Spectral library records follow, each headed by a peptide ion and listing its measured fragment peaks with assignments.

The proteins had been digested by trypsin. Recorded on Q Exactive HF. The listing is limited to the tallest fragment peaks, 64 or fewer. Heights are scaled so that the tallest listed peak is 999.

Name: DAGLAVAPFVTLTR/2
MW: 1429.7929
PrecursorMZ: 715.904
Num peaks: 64
110.072 28
120.080 38 F immonium
129.102 44
136.075 26
143.117 104 internal-GL-CO
159.076 92 a2
169.099 27
171.112 113 internal-GL
175.118 152 y1
185.128 47 internal-LA
187.070 279 b2
192.068 34
197.128 26
199.071 37
200.103 35
210.024 46
216.098 32 a3
224.039 103
242.149 192 internal-AGL
244.092 852 b3
245.127 41 internal-PF
257.148 50
259.140 30 y2-NH3
268.164 25 internal-VAP
270.108 53
270.142 30
286.138 31
301.120 29
311.171 62
312.155 28
313.185 86 internal-AGLA
315.128 49
328.192 31
329.181 193 a4
339.164 75 b4-H2O
341.178 37
341.219 32 internal-GLAV
344.197 31 internal-PFV
352.221 36
357.175 315 b4
369.173 25
370.233 69
372.156 59
383.190 45
400.218 115 a5
410.199 54 b5-H2O
411.218 41
414.196 31
417.247 50 y7++
428.213 337 b5
445.240 29 internal-PFVT
482.256 27
485.235 33
490.294 60 y4
499.280 32
527.275 84 b6
816.459 43 y7-NH3
833.485 977 y7
887.485 28
904.521 999 y8
1003.591 719 y9
1030.593 34
1074.626 802 y10
1076.606 53
Estimated confidence: very high